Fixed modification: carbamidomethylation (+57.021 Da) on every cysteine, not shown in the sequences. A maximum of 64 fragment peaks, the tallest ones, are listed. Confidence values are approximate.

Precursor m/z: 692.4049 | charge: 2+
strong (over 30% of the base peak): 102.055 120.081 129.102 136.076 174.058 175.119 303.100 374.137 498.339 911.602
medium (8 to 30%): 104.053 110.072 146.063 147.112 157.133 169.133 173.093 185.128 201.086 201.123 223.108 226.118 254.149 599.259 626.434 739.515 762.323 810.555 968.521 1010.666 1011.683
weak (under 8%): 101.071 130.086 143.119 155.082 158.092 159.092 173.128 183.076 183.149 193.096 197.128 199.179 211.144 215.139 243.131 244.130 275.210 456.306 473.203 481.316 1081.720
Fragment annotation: 175.119 -> y1+ +R, 498.339 -> y4+ +PLI, 626.434 -> y5+ +K, 739.515 -> y6+ +I, 810.555 -> y7+ +A, 911.602 -> y8+ +T, 456.306 -> y8++, 1010.666 -> y9+ +V, 1081.720 -> y10+ +A, 174.058 -> b1+ +[Acetyl]-M, 303.100 -> b2+ +E, 374.137 -> b3+ +A, 473.203 -> b4+ +V, 158.092 -> y1-NH3+, 481.316 -> y4-NH3+, 146.063 -> a1+, 155.082 -> internal TA-H2O, 157.133 -> internal AI-CO, 173.093 -> internal TA, 173.128 -> internal VT-CO, 183.076 -> internal EA-H2O, 183.149 -> internal PL-CO, 185.128 -> internal AI, 201.086 -> internal EA, 201.123 -> internal VT, 211.144 -> internal PL, 102.055 -> imm E, 104.053 -> imm M
Best hit: [Acetyl]-MEAVTAIKPLIR
Match probability: 0.99
Also possible: none found
Modifications: acetylation on the N-terminus | Chemical formula: C62H110N16O17S | Bond coverage: 9 of 11

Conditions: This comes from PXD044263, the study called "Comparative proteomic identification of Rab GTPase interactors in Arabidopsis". The analysed material came from Arabidopsis thaliana. Conditions of this sample: strain: Col-0; material: roots; treatment: naphthyl acetic acid; dose: 5 µM; time: 3 days after treatment (17 days growth); medium: 0.3x Murashige and Skoog, 1% sucrose, liquid; extract: anti-GFP co-immunoprecipitation of crosslinked microsomes. Digested with trypsin. The data come from Q Exactive.